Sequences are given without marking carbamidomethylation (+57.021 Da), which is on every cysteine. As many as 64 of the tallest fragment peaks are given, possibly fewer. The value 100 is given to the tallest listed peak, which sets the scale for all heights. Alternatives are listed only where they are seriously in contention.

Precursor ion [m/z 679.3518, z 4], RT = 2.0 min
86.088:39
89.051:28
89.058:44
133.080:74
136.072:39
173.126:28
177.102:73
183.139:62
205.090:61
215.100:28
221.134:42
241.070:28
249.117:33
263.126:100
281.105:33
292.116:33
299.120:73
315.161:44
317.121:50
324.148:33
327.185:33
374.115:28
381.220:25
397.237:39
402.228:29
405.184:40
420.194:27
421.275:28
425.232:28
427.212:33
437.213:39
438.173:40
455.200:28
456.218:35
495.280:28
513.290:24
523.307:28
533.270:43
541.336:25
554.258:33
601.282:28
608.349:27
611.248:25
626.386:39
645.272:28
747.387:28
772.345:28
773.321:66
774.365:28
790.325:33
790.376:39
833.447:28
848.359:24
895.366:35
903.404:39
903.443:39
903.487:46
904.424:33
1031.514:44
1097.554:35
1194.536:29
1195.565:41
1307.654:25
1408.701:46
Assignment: VVGGISLLVNGSPITLYQIQEEQEK
Confidence: 0.60
Other candidates: something unlisted (0.40)
Fragment ions:
626.39,b7
645.27,y5-NH3
772.35,y6-H2O
773.32,y6-NH3
903.44,y7
1031.51,y8
1307.65,y10
1408.70,y11

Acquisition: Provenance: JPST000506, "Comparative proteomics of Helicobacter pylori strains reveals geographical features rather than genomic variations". Sample details: organism: Helicobacter pylori. Protease: trypsin.